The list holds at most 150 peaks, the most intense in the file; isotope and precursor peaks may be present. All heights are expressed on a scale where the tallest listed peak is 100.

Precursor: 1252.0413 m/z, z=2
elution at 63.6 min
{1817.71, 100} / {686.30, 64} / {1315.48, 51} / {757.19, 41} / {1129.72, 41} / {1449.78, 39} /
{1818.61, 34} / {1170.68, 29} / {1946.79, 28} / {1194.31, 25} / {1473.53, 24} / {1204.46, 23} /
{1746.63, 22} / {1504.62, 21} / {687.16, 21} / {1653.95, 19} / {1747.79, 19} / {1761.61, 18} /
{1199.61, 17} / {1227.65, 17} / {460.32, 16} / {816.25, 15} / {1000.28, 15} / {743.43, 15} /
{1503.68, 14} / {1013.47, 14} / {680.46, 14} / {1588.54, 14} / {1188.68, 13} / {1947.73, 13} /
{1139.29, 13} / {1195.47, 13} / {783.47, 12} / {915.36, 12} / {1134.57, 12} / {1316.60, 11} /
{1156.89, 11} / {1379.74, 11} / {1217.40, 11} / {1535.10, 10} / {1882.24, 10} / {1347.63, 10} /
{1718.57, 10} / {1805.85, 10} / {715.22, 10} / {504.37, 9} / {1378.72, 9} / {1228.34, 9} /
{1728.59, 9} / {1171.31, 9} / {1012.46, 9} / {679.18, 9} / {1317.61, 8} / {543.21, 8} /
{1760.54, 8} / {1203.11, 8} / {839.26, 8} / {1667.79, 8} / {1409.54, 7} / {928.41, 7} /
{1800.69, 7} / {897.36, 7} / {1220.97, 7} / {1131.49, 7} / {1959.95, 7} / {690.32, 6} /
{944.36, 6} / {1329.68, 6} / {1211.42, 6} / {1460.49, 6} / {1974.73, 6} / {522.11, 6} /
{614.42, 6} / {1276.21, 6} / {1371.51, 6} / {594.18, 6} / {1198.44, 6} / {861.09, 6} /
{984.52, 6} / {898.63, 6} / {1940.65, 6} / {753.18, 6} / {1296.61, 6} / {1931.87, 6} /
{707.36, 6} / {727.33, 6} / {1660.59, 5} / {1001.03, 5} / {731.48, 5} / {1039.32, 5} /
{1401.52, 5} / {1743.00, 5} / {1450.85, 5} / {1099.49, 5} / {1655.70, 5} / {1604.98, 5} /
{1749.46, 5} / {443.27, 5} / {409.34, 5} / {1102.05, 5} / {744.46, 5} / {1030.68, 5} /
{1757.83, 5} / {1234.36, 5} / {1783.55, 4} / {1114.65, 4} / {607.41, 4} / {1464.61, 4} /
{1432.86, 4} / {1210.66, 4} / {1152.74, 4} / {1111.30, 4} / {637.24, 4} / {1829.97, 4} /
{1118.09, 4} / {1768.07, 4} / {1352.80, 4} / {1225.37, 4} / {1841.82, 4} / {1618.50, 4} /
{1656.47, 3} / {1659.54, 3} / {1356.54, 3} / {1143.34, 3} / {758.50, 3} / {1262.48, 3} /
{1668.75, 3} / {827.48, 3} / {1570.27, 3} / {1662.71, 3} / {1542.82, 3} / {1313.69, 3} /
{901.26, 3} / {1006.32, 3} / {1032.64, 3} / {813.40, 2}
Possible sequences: {"DNLTLWTADSAGEEGGEAPEEPQS": "90%"}
Elemental formula: C104H155N27O45; Error: +0.4 ppm; Matched intensity: 49%; Organism: Mus musculus; Neutral mass: 2502.068 Da
Annotated peaks:
460.32 → y4
686.30 → y6
757.19 → y7
1000.28 → y10
1129.72 → y11
1315.48 → y13
1473.53 → y15
1588.54 → y16
1659.54 → y17
1760.54 → y18
1946.79 → y19
743.43 → b6
915.36 → b8
1188.68 → b11
1503.68 → b14
1746.63 → b17
1817.71 → b18
827.48 → b7-NH3
897.36 → b8-H2O
1012.46 → b9-H2O
1013.47 → b9-NH3
1099.49 → b10-H2O
1170.68 → b11-H2O
1171.31 → b11-NH3
1227.65 → b12-H2O
1356.54 → b13-H2O
1728.59 → b17-H2O
1800.69 → b18-NH3
715.22 → a6
687.16 → y6 13C
744.46 → b6 13C
1316.60 → y13 13C
1747.79 → b17 13C
1818.61 → b18 13C
1947.73 → y19 13C

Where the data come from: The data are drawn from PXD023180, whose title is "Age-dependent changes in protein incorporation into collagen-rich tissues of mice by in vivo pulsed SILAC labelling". Sample source (organism): Mus musculus. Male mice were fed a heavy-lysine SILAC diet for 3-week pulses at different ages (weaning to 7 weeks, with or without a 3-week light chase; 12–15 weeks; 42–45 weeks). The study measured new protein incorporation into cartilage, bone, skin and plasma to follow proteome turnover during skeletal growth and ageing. Experimental condition: treatment: pulsed SILAC heavy lysine diet. Digestion enzyme: trypsin. These are CID spectra. Fragments were measured at unit resolution, so match them within 0.5 m/z.